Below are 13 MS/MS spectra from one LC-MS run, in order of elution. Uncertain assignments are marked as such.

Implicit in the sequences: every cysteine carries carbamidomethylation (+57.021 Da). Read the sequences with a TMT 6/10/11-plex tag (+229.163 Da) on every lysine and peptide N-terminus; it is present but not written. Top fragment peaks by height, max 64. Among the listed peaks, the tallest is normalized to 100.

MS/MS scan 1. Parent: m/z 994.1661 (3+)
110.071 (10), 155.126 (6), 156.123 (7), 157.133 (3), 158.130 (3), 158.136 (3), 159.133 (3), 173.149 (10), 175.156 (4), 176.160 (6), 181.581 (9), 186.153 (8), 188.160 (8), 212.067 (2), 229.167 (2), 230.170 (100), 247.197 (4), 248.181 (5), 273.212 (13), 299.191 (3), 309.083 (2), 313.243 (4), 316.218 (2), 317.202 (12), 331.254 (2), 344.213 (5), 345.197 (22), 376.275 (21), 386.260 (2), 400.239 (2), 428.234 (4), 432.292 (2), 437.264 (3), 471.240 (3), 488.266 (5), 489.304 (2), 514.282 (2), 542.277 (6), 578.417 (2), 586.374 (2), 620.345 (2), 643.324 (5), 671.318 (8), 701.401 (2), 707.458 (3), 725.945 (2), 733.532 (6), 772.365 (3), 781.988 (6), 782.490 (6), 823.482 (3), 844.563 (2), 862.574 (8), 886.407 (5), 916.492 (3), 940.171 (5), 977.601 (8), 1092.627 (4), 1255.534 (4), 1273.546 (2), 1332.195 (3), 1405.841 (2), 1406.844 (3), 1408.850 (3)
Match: DM[Oxidation]NET[Phospho]NSNADIKDDEKK with an M+1 precursor, 0.50; else DM[Oxidation]NETNS[Phospho]NADIKDDEKK with an M+1 precursor, 0.35
What each peak is (top candidate):
| m/z | ion |
|---|---|
| 230.17 | whole tag |
| 317.20 | a1 |
| 345.20 | b1 |
| 376.28 | y1 |
| 428.23 | b2-CH4SO |
| 489.30 | y4^2 |
| 542.28 | b3-CH4SO |
| 586.37 | DIK internal |
| 671.32 | b4-CH4SO |
| 701.40 | DIKD internal |
| 733.53 | y2 |
| 781.99 | y7^2 |
| 782.49 | y7^2 isotope |
| 844.56 | y3-H2O |
| 862.57 | y3 |
| 977.60 | y4 |
| 1092.63 | y5 |

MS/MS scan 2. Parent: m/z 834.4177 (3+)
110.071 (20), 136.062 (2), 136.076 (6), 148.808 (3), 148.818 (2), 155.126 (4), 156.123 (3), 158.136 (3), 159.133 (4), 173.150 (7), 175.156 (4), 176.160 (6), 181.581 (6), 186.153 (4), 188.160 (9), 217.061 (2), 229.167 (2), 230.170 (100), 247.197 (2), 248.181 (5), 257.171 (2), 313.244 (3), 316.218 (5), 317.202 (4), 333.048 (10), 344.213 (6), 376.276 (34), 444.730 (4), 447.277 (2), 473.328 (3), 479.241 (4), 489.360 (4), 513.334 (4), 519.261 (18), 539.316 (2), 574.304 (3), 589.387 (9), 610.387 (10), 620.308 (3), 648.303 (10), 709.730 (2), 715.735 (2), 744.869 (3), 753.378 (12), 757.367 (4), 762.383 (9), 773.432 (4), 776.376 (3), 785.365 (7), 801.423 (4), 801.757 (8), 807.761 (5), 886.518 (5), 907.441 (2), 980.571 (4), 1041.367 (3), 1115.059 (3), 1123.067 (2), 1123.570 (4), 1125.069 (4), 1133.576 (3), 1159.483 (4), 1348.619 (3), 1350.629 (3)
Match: SSDEHMNEKIS[Phospho]DNVK with an M+1 precursor, 0.99
Formula: C93[13C]12H174N24[15N]3O38PS
What each peak is:
| m/z | ion |
|---|---|
| 110.07 | imm H |
| 230.17 | whole tag |
| 317.20 | b1 |
| 376.28 | y1 |
| 519.26 | b3 |
| 589.39 | y3 |
| 620.31 | a4 |
| 648.30 | b4 |
| 753.38 | KIS[Phospho]D internal |
| 757.37 | a5 |
| 773.43 | y5-H3PO4 |
| 785.37 | b5 |
| 801.42 | precursor-H3PO4^3 |
| 801.76 | precursor-H3PO4^3 isotope |
| 886.52 | y6-H3PO4 |
| 907.44 | b12-H3PO4^2 |
| 1159.48 | b8 |

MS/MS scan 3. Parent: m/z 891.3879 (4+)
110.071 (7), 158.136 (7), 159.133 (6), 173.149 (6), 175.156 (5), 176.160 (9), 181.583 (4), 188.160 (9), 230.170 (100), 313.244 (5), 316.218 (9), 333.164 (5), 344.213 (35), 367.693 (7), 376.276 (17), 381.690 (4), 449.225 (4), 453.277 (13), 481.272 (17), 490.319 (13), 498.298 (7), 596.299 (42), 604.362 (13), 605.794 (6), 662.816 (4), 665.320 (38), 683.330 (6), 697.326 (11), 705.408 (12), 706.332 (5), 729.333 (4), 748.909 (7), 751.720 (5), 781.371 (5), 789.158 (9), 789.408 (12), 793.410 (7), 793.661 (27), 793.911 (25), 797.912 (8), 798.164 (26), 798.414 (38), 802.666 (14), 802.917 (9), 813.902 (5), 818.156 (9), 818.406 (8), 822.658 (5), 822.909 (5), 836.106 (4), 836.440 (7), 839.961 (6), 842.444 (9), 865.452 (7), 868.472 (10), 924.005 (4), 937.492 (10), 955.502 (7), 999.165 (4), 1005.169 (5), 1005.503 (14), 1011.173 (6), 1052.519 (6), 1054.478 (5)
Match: NHDS[Phospho]PYERNSVS[Phospho]IS[Phospho]KDS[Phospho]YTNNK, 0.65; else NHDS[Phospho]PYERNS[Phospho]VS[Phospho]ISKDS[Phospho]YTNNK, 0.15; else NHDS[Phospho]PYERNS[Phospho]VS[Phospho]IS[Phospho]KDSYTNNK, 0.10; else NHDS[Phospho]PYERNS[Phospho]VSIS[Phospho]KDS[Phospho]YTNNK, 0.05
What each peak is (top candidate):
| m/z | ion |
|---|---|
| 110.07 | imm H |
| 230.17 | whole tag |
| 316.22 | a1 |
| 333.16 | b4-H3PO4^2 |
| 344.21 | b1 |
| 376.28 | y1 |
| 381.69 | b5-H3PO4^2 |
| 453.28 | a2 |
| 481.27 | b2 |
| 490.32 | y2 |
| 596.30 | b3 |
| 604.36 | y3 |
| 605.79 | b8-H3PO4^2 |
| 662.82 | b9-H3PO4^2 |
| 665.32 | b4-H3PO4 |
| 705.41 | y4 |
| 706.33 | b10-H3PO4^2 |
| 868.47 | y5 |
| 937.49 | y6-H3PO4 |
| 1052.52 | y7-H3PO4 |
| 1054.48 | b7-H3PO4 |

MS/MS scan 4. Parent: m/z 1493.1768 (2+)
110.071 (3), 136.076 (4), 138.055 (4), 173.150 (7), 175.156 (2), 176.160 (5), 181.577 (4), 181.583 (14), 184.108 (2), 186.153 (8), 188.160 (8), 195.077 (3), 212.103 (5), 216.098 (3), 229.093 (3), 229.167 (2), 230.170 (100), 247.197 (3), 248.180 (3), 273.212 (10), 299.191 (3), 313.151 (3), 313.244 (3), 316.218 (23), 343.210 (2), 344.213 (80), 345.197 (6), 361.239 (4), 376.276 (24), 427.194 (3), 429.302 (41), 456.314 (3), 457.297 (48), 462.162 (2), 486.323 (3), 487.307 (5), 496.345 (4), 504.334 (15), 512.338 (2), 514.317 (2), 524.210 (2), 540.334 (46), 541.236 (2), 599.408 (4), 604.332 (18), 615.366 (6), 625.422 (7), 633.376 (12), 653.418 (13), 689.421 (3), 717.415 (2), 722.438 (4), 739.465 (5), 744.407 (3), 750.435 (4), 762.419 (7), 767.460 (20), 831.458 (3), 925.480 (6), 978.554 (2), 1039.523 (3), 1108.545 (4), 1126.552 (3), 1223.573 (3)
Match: NIM[Oxidation]INPNTNNEYDS[Phospho]NYEEQK with an M+1 precursor, 0.90; else NIM[Oxidation]INPNT[Phospho]NNEYDSNYEEQK with an M+1 precursor, 0.05
Formula: C117[13C]8H193N30[15N]2O48PS
What each peak is (top candidate):
| m/z | ion |
|---|---|
| 136.08 | imm Y |
| 184.11 | NP-CO internal |
| 212.10 | NP internal |
| 216.10 | NT internal |
| 229.09 | NN internal |
| 230.17 | whole tag |
| 313.15 | PNT internal |
| 316.22 | a1 |
| 344.21 | b1 |
| 376.28 | y1 |
| 427.19 | NPNT internal |
| 429.30 | a2 |
| 457.30 | b2 |
| 486.32 | y2-H2O |
| 487.31 | y2-NH3 |
| 504.33 | y2 |
| 540.33 | b3-CH4SO |
| 541.24 | PNTNN internal |
| 604.33 | b3 |
| 615.37 | y3-H2O |
| 633.38 | y3 |
| 653.42 | b4-CH4SO |
| 689.42 | a4 |
| 717.42 | b4 |
| 744.41 | y4-H2O |
| 762.42 | y4 |
| 767.46 | b5-CH4SO |
| 831.46 | b5 |
| 925.48 | y5 |
| 978.55 | b7-CH4SO |
| 1039.52 | y6 |
| 1108.55 | y7-H3PO4 |
| 1223.57 | y8-H3PO4 |

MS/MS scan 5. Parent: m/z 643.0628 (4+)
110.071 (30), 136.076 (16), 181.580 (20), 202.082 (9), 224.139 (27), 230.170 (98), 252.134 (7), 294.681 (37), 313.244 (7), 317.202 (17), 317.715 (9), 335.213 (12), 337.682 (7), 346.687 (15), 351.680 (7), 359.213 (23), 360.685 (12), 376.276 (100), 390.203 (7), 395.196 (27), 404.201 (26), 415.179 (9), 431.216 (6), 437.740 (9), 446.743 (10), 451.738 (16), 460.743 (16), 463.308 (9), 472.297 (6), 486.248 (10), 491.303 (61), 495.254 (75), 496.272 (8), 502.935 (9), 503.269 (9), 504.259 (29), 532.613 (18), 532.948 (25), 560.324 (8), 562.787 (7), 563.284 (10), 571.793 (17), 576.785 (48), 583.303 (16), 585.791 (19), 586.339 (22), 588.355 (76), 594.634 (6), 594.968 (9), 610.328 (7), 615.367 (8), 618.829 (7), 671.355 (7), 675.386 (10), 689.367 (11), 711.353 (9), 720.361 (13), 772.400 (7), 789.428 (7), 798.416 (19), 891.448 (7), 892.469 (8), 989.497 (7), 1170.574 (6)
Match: EHSHSISYIS[Phospho]SLENSPDK with an M+1 precursor, 0.45; else EHSHSISYISS[Phospho]LENSPDK with an M+1 precursor, 0.45
What each peak is (top candidate):
| m/z | ion |
|---|---|
| 110.07 | imm H |
| 136.08 | imm Y |
| 202.08 | NS internal |
| 230.17 | whole tag |
| 294.68 | y3^2 |
| 351.68 | b4-H2O^2 |
| 359.21 | b1 |
| 360.69 | b4^2 |
| 376.28 | y1 |
| 395.20 | b5-H2O^2 |
| 404.20 | b5^2 |
| 451.74 | b6-H2O^2 |
| 460.74 | b6^2 |
| 491.30 | y2 |
| 495.25 | b7-H2O^2 |
| 496.27 | b2 |
| 504.26 | b7^2 |
| 576.79 | b8-H2O^2 |
| 583.30 | b3 |
| 585.79 | b8^2 |
| 588.36 | y3 |
| 675.39 | y4 |
| 720.36 | b4 |
| 772.40 | y5-NH3 |
| 789.43 | y5 |
| 989.50 | b7-H2O |
| 1170.57 | b8 |

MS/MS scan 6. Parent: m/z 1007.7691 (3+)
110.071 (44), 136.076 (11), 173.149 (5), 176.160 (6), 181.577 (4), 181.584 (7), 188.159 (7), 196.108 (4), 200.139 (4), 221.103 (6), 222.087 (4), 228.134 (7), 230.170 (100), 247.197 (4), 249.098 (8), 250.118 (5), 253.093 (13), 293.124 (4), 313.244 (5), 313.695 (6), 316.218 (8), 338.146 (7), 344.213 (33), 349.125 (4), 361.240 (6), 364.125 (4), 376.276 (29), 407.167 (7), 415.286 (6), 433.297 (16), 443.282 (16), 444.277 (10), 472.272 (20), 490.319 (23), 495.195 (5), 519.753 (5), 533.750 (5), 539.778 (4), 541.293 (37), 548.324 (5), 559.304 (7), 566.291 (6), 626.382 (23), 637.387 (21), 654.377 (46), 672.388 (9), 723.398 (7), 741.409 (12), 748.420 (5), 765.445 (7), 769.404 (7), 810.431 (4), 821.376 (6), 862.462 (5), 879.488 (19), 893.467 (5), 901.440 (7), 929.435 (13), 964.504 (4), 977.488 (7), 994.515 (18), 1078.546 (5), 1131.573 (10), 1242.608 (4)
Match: NQSIS[Phospho]S[Phospho]T[Phospho]ANLNYQHDNQFNK, 0.50; else NQSIS[Phospho]S[Phospho]TANLNY[Phospho]QHDNQFNK, 0.20; else NQSIS[Phospho]ST[Phospho]ANLNY[Phospho]QHDNQFNK, 0.10; else NQS[Phospho]ISS[Phospho]T[Phospho]ANLNYQHDNQFNK, 0.05
What each peak is (top candidate):
| m/z | ion |
|---|---|
| 110.07 | imm H |
| 136.08 | imm Y |
| 200.14 | NL-CO internal |
| 228.13 | NL internal |
| 230.17 | whole tag |
| 253.09 | HD internal |
| 316.22 | a1 |
| 344.21 | b1 |
| 376.28 | y1 |
| 444.28 | a2 |
| 472.27 | b2 |
| 490.32 | y2 |
| 495.20 | QHDN internal |
| 541.29 | b3-H2O |
| 559.30 | b3 |
| 566.29 | y7^2 |
| 637.39 | y3 |
| 654.38 | b4-H2O |
| 672.39 | b4 |
| 741.41 | b5-H3PO4 |
| 748.42 | y4-NH3 |
| 765.45 | y4 |
| 821.38 | b5-H2O |
| 862.46 | y5-NH3 |
| 879.49 | y5 |
| 977.49 | y6-NH3 |
| 994.52 | y6 |
| 1131.57 | y7 |
| 1242.61 | y8-NH3 |

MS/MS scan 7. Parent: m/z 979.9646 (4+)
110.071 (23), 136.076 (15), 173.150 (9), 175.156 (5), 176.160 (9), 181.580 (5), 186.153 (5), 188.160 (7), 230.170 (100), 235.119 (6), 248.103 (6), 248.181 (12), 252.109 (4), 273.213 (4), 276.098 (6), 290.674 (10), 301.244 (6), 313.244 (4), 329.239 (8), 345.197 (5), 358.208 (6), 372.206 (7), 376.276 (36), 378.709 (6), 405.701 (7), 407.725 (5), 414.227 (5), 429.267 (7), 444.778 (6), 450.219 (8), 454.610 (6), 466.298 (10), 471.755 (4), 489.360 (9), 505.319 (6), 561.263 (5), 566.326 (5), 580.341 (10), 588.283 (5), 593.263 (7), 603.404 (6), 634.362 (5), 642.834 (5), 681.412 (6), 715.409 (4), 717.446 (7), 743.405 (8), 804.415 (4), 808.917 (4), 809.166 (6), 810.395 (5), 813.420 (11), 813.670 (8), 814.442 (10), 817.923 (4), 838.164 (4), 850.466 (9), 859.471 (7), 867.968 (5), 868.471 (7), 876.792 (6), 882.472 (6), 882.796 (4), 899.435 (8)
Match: AQHEDM[Oxidation]NNVQSIIPHDDSIIT[Phospho]PS[Phospho]NHNNLK with an M+1 precursor, 0.20; else AQHEDM[Oxidation]NNVQSIIPHDDS[Phospho]IIT[Phospho]PSNHNNLK with an M+1 precursor, 0.15; else AQHEDM[Oxidation]NNVQSIIPHDDS[Phospho]IITPS[Phospho]NHNNLK with an M+1 precursor, 0.15; else AQHEDM[Oxidation]NNVQS[Phospho]IIPHDDSIIT[Phospho]PSNHNNLK with an M+1 precursor, 0.10
What each peak is (top candidate):
| m/z | ion |
|---|---|
| 110.07 | imm H |
| 230.17 | whole tag |
| 273.21 | a1 |
| 376.28 | y1 |
| 405.70 | b5^2 |
| 429.27 | b2 |
| 489.36 | y2 |
| 566.33 | b3 |
| 593.26 | b8^2 |
| 603.40 | y3 |
| 717.45 | y4 |
| 810.40 | b5 |

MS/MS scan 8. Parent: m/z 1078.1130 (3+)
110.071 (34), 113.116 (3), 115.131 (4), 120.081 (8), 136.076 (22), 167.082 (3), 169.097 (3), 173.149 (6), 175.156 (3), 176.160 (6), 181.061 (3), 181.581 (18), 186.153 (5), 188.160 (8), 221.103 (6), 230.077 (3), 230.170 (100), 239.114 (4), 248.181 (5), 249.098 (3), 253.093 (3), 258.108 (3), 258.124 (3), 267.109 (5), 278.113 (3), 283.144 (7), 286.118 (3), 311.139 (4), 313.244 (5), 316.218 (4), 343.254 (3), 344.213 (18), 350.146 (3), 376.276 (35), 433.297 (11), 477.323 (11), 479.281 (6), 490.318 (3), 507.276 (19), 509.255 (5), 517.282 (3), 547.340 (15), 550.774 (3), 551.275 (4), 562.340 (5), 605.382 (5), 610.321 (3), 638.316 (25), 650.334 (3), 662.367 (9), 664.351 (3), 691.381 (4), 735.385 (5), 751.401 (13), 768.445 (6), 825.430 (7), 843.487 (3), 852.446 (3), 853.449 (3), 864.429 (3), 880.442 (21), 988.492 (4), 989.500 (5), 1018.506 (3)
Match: NYMIEHT[Phospho]ANDDNSS[Phospho]FNYYDNGK with an M+2 precursor, 0.45; else NYMIEHT[Phospho]ANDDNS[Phospho]SFNYYDNGK with an M+2 precursor, 0.40; else NYMIEHTANDDNS[Phospho]S[Phospho]FNYYDNGK with an M+2 precursor, 0.10
What each peak is (top candidate):
| m/z | ion |
|---|---|
| 110.07 | imm H |
| 120.08 | imm F |
| 136.08 | imm Y |
| 230.08 | ND internal |
| 230.17 | whole tag |
| 239.11 | EH-CO internal |
| 249.10 | EH-H2O internal |
| 267.11 | EH internal |
| 278.11 | NY internal |
| 316.22 | a1 |
| 344.21 | b1 |
| 376.28 | y1 |
| 433.30 | y2 |
| 479.28 | a2 |
| 507.28 | b2 |
| 509.26 | b6^2 |
| 547.34 | y3 |
| 550.77 | b7-H3PO4^2 |
| 551.28 | b7-H3PO4^2 isotope |
| 610.32 | a3 |
| 638.32 | b3 |
| 662.37 | y4 |
| 751.40 | b4 |
| 825.43 | y5 |
| 852.45 | a5 |
| 853.45 | a5 isotope |
| 880.44 | b5 |
| 988.49 | y6 |
| 989.50 | y6 isotope |

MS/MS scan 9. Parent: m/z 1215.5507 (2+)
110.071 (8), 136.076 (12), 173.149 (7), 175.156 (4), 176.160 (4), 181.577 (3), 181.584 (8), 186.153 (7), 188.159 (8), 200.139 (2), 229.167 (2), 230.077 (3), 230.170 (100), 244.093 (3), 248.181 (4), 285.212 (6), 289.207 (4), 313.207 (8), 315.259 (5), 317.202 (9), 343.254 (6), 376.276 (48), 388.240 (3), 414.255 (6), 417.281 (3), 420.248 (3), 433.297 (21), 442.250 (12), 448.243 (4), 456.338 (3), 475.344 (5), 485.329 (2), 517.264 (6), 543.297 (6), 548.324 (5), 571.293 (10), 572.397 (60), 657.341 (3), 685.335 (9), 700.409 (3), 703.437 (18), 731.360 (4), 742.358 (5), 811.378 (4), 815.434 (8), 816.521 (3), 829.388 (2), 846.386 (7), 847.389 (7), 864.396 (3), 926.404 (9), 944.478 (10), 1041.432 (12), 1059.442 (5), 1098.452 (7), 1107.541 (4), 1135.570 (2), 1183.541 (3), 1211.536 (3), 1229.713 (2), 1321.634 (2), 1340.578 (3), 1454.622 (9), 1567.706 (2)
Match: SMSVDDFVNN[Deamidated]NSY[Phospho]VDGK, 0.20; else SMSVDDFVN[Deamidated]NNSY[Phospho]VDGK, 0.15; else SMSVDDFVNNN[Deamidated]SY[Phospho]VDGK, 0.10
What each peak is (top candidate):
| m/z | ion |
|---|---|
| 136.08 | imm Y |
| 230.17 | whole tag |
| 289.21 | a1 |
| 317.20 | b1 |
| 376.28 | y1 |
| 420.25 | a2 |
| 433.30 | y2 |
| 448.24 | b2 |
| 517.26 | b3-H2O |
| 548.32 | y3 |
| 731.36 | b5-H2O |
| 846.39 | b6-H2O |
| 847.39 | b6-H2O isotope |
| 864.40 | b6 |

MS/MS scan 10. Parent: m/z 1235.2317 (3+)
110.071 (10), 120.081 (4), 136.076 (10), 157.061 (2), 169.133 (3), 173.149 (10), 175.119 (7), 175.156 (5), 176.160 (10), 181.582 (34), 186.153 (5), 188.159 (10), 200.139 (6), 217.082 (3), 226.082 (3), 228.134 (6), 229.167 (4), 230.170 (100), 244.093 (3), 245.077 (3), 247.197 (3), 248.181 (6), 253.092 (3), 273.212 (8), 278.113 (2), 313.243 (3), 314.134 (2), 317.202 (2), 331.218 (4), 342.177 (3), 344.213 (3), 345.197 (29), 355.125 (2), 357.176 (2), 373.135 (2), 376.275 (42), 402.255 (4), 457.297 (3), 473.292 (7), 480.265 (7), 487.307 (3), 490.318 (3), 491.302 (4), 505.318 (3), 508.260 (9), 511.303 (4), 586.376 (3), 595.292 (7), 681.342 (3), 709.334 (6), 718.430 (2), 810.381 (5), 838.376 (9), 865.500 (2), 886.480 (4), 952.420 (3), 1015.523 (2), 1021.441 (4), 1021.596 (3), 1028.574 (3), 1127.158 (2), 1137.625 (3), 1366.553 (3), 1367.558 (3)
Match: DYSNENS[Phospho]SEEININIEENYDRFNIDK with an M+1 precursor, 0.55; else DYSNENSS[Phospho]EEININIEENYDRFNIDK with an M+1 precursor, 0.30
What each peak is (top candidate):
| m/z | ion |
|---|---|
| 120.08 | imm F |
| 136.08 | imm Y |
| 230.17 | whole tag |
| 317.20 | a1 |
| 342.18 | NIN internal |
| 345.20 | b1 |
| 355.13 | EEN-H2O internal |
| 357.18 | EIN internal |
| 373.14 | EEN internal |
| 376.28 | y1 |
| 473.29 | y2-H2O |
| 480.27 | a2 |
| 491.30 | y2 |
| 508.26 | b2 |
| 511.30 | y6^2 |
| 586.38 | y3-H2O |
| 595.29 | b3 |
| 681.34 | a4 |
| 709.33 | b4 |
| 718.43 | y4 |
| 810.38 | a5 |
| 838.38 | b5 |
| 865.50 | y5 |
| 952.42 | b6 |
| 1021.44 | b7-H3PO4 |
| 1021.60 | y6 |
| 1366.55 | b10-H3PO4 |
| 1367.56 | b10-H3PO4 isotope |

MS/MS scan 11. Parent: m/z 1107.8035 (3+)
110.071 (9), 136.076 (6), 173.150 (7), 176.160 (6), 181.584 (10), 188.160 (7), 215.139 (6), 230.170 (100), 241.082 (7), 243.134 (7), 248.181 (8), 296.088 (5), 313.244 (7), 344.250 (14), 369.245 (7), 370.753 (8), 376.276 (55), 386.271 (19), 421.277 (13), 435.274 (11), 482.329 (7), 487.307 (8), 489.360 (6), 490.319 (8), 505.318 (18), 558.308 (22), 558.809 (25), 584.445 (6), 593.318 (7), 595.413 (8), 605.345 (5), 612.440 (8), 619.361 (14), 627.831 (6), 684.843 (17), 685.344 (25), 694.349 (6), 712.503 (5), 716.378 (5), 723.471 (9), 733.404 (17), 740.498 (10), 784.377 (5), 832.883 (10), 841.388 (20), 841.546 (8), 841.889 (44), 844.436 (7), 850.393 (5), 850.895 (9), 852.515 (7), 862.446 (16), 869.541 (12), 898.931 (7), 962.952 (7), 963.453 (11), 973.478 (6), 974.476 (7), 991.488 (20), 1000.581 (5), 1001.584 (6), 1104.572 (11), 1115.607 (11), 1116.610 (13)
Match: RILQEMDS[Phospho]S[Phospho]DES[Phospho]DLEIEENNEK, 0.85
Formula: C121[13C]8H214N31[15N]2O60P3S
What each peak is:
| m/z | ion |
|---|---|
| 215.14 | LE-CO internal |
| 230.17 | whole tag |
| 243.13 | LE internal |
| 370.75 | b4^2 |
| 376.28 | y1 |
| 386.27 | b1 |
| 435.27 | b5^2 |
| 482.33 | b2-NH3 |
| 487.31 | y2-H2O |
| 505.32 | y2 |
| 558.31 | b7^2 |
| 558.81 | b7^2 isotope |
| 584.45 | a3 |
| 595.41 | b3-NH3 |
| 612.44 | b3 |
| 619.36 | y3 |
| 712.50 | a4 |
| 716.38 | y4-NH3 |
| 723.47 | b4-NH3 |
| 733.40 | y4 |
| 740.50 | b4 |
| 841.55 | a5 |
| 844.44 | y5-H2O |
| 852.52 | b5-NH3 |
| 862.45 | y5 |
| 869.54 | b5 |
| 973.48 | y6-H2O |
| 974.48 | y6-H2O isotope |
| 991.49 | y6 |
| 1000.58 | b6 |
| 1001.58 | b6 isotope |
| 1104.57 | y7 |
| 1115.61 | b7 |
| 1116.61 | b7 isotope |

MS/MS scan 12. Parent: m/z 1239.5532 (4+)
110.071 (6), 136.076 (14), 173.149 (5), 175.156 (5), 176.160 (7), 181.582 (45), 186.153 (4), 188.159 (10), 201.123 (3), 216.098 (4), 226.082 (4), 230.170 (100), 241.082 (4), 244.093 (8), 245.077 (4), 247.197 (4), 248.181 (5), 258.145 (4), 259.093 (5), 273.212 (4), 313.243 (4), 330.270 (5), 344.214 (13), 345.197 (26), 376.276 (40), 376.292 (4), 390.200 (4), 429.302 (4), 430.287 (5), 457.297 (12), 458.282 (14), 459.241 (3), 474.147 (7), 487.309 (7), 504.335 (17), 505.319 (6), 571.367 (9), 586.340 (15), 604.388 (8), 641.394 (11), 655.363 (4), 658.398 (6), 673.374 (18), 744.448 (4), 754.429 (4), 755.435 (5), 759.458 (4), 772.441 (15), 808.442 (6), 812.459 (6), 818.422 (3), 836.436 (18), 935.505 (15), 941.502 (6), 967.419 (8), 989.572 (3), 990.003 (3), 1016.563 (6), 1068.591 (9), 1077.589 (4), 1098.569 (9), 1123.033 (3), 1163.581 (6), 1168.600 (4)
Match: NLESYVYS[Phospho]S[Phospho]SDKEAVS[Phospho]IINEDDIIDEEEEEGNHQK, 0.20; else NLESYVYS[Phospho]S[Phospho]S[Phospho]DKEAVSIINEDDIIDEEEEEGNHQK, 0.20; else NLESYVYS[Phospho]SS[Phospho]DKEAVS[Phospho]IINEDDIIDEEEEEGNHQK, 0.20; else NLESYVYSS[Phospho]S[Phospho]DKEAVS[Phospho]IINEDDIIDEEEEEGNHQK, 0.15
What each peak is (top candidate):
| m/z | ion |
|---|---|
| 110.07 | imm H |
| 136.08 | imm Y |
| 230.17 | whole tag |
| 344.21 | b1 |
| 376.28 | y1 |
| 429.30 | a2 |
| 457.30 | b2 |
| 474.15 | NEDD internal |
| 487.31 | y2-NH3 |
| 504.34 | y2 |
| 586.34 | b3 |
| 641.39 | y3 |
| 655.36 | b4-H2O |
| 673.37 | b4 |
| 755.44 | y4 |
| 808.44 | a5 |
| 812.46 | y5 |
| 818.42 | b5-H2O |
| 836.44 | b5 |
| 935.51 | b6 |
| 941.50 | y6 |
| 1098.57 | b7 |

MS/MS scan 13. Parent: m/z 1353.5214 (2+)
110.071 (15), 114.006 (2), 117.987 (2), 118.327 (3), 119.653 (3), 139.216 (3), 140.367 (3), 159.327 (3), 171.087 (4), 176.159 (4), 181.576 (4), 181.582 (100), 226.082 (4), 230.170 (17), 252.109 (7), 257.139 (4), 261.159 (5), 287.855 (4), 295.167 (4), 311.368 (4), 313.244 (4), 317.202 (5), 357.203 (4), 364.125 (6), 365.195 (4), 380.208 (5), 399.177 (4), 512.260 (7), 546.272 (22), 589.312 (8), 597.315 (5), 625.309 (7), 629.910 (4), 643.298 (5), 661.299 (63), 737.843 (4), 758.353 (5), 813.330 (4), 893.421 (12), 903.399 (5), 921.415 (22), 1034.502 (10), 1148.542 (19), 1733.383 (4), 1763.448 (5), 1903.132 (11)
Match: SNDDPYINHFLIQNS[Phospho]S[Phospho]DS[Phospho]GN, 0.70
What each peak is:
| m/z | ion |
|---|---|
| 110.07 | imm H |
| 230.17 | whole tag |
| 317.20 | b1 |
| 365.20 | INH internal |
| 399.18 | NHF internal |
| 512.26 | INHF internal |
| 546.27 | b3 |
| 625.31 | PYINH internal |
| 661.30 | b4 |
| 758.35 | b5 |
| 893.42 | a6 |
| 903.40 | b6-H2O |
| 921.42 | b6 |
| 1034.50 | b7 |
| 1148.54 | b8 |

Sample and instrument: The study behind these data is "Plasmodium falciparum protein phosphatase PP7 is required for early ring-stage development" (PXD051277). Material from Plasmodium falciparum 3D7 was analysed. Conditions of this sample: strain: 3D7 DiCre PP7-HA:loxP; material: schizonts (saponin-lysed parasite pellet); medium: RPMI 1640 with Albumax II in human erythrocytes; extract: SMOAC phosphopeptide enrichment, basic reversed-phase fractionation; tmt channels: vehicle (DMSO) vs rapamycin-induced PP7 disruption, 5 each; fraction: fraction 4. Proteins were cut into peptides with trypsin. The mass spectrometer used was Orbitrap Eclipse, with HCD as the fragmentation method.